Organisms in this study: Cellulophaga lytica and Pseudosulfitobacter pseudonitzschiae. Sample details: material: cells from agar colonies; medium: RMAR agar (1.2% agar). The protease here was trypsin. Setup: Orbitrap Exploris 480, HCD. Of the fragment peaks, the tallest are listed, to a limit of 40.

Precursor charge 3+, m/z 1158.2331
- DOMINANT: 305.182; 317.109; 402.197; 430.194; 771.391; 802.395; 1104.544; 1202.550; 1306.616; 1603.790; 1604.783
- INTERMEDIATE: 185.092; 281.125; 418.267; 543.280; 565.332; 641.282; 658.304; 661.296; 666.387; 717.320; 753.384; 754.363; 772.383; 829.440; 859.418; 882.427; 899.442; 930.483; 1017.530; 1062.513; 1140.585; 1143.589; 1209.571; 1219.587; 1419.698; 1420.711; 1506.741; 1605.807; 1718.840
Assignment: SDNILDLQYFGEFGGVNPSISDSSTYTFISAK
Confidence: very likely
Modified residues: none
Formula: C156H230N36O54
Calculated mass: 3471.6358 Da
Explained intensity: 87%
Bonds covered: 22 of 31
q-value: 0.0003
Species: Cellulophaga lytica
Measured neutral mass: 3471.677 Da
Cleavage: one end was not made by the enzyme
Order taken from the database: S1-N3, G11-V16, S30-K32
Peaks accounted for: {"1306.616": "y12", "802.395": "y15++", "305.182": "y3", "430.194": "b4", "1104.544": "y10", "317.109": "b3", "1604.783": "y15 iso1", "1603.790": "y15", "771.391": "b7", "402.197": "a4", "1202.550": "y11-NH3", "658.304": "b6", "1219.587": "y11", "754.363": "b7-NH3", "418.267": "y4", "899.442": "b8", "543.280": "b5", "1017.530": "y9", "1062.513": "b9", "666.387": "y6", "565.332": "y5", "829.440": "y7", "1420.711": "y13 iso1", "930.483": "y8", "1419.698": "y13", "185.092": "internal PS", "859.418": "y16++", "882.427": "b8-NH3", "641.282": "b6-NH3", "1506.741": "y14", "753.384": "b7-H2O", "1209.571": "b10"}